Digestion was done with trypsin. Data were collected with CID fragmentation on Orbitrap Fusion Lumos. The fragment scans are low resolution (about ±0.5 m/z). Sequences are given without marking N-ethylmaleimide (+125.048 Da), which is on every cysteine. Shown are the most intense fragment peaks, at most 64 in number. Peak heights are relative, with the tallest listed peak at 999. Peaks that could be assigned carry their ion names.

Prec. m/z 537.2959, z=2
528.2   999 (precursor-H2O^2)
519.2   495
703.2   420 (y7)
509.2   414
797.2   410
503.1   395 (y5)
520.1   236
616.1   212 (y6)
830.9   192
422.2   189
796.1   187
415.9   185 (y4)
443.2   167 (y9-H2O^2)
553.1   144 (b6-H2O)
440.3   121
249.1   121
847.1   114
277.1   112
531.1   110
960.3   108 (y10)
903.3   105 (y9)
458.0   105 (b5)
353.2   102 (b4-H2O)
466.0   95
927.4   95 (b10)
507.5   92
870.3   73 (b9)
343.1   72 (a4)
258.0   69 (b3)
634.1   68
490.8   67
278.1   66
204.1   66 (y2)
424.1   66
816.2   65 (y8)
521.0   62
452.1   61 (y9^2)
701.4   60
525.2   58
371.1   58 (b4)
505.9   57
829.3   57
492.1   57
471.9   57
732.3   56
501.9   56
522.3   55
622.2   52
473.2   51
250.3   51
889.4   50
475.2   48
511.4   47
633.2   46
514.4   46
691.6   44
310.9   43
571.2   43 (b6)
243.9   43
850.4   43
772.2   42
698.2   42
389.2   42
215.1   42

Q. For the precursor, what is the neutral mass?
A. It comes to 1072.577 Da, via (m/z − 1.00728) × 2.

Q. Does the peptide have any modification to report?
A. No modification to report.

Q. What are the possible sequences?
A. IGSLSISPDGK
P(correct): 0.99
Not ruled out: none in contention